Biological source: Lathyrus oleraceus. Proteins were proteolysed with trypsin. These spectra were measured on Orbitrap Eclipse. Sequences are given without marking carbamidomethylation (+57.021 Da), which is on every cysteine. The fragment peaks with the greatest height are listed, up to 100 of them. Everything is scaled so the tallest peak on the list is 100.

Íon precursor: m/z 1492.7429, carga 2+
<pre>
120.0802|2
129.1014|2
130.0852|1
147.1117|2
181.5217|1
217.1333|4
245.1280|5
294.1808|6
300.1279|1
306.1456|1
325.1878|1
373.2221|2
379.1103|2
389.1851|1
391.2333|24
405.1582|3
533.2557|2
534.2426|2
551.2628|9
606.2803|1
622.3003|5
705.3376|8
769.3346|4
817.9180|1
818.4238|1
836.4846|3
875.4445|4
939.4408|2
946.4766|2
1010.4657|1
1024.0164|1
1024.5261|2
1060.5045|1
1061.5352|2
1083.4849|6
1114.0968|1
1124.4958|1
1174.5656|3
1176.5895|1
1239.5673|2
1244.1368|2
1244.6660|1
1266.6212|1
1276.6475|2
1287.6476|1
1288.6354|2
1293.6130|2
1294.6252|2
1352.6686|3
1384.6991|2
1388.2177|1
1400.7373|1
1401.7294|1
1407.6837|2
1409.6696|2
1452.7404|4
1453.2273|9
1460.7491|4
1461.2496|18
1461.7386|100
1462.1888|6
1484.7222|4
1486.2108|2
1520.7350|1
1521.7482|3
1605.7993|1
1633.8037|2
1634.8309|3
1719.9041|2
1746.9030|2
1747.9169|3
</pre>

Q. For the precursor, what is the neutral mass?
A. Neutral mass = 2 × (m/z − 1.00728) = 2983.471 Da.

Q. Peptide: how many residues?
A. Its length is 27 residues.

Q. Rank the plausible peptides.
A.
  FASEFNSSGRPLNILINNAGIM(+15.99)ACPFK | near certain

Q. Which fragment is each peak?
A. 120.0802 F immonium; 129.1014 y1-H2O; 130.0852 y1-NH3; 147.1117 y1; 294.1808 y2; 300.1279 NNA internal; 306.1456 b3; 325.1878 PLN internal; 373.2221 y3-H2O; 379.1103 M(+15.99)AC internal; 389.1851 AGIM(+15.99) internal; 391.2333 y3; 405.1582 CPF internal; 533.2557 y4-H2O; 534.2426 y4-NH3; 551.2628 y4; 622.3003 y5; 705.3376 y6-CH4SO; 769.3346 y6; 818.4238 y7-CH4SO; 875.4445 y8-CH4SO; 939.4408 y8; 946.4766 y9-CH4SO; 1010.4657 y9; 1083.4849 b10; 1174.5656 y11-CH4SO; 1266.6212 y23-H2O++; 1287.6476 y12-CH4SO; 1288.6354 b24-H2O++; 1293.6130 b12; 1294.6252 b12 isotope; 1400.7373 y13-CH4SO; 1401.7294 y13-CH4SO isotope; 1407.6837 b13; 1520.7350 b14; 1633.8037 b15; 1746.9030 b16; 1747.9169 b16 isotope

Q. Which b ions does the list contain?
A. b3, b10, b12, b13, b14, b15 and b16.

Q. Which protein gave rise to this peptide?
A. Short-chain dehydrogenase TIC 32, chloroplastic (TIC32, Q6RVV4, Pisum sativum), residues 99 to 125 (shared; other genes: 1).

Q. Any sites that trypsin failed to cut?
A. There are none.

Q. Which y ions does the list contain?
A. y1, y2, y3, y4, y5, y6, y8 and y9.